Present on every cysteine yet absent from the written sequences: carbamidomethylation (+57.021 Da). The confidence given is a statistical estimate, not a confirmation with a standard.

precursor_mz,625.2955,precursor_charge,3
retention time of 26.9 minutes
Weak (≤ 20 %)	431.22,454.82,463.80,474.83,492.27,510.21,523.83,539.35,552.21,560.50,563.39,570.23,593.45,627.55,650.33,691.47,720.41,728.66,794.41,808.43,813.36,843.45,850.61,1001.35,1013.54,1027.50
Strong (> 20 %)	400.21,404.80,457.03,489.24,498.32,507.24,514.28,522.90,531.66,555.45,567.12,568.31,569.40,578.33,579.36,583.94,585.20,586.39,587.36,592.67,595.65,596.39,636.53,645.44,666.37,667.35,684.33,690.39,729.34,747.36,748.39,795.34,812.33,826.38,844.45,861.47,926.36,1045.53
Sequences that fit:
- VGENGQVQNSNGSNSNLR, probability 99%
Formula: C72H120N28O31
Precursor error: -1.5 ppm
Backbone bonds with an ion: 9 of 17
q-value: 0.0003
Organism: Mesomycoplasma hyopneumoniae
Residues the ladder does not order: V1-N4, G5-Q6, S13-N14, S15-R18
Ion assignments: y7 = 747.36, y11^2+ = 595.65, b7 = 684.33, b12^2+ = 592.67, b6 = 585.20, b10^2+ = 507.24, b8 = 812.33, y4 = 489.24, y12^2+ = 645.44, y8 = 861.47, y15^2+ or b8-NH3 = 795.34, y6 = 690.39, b12-H2O^2+ = 583.94, b13^2+ or y12-H2O^2+ = 636.53, b10-H2O^2+ = 498.32, b9 = 926.36, b4 = 400.21, y7 13C = 748.39, y10^2+ = 531.66, b17^2+ or y16-H2O^2+ = 850.61, b9^2+ = 463.80, b9-H2O^2+ = 454.82, y9^2+ = 474.83, b8 13C = 813.36, b10 = 1013.54, y8^2+ = 431.22, y6 13C = 691.47

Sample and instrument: Species listed for the study: Mesomycoplasma hyopneumoniae 232 and Mycoplasma feriruminatoris. Sample details: strain: 232; material: cells; medium: Hayflick medium without glucose with 0.5% sodium pyruvate; time: 48 h growth. Enzyme: trypsin. The mass spectrometer used was LTQ Orbitrap Velos, with CID as the fragmentation method. Fragment tolerance: 0.5 m/z.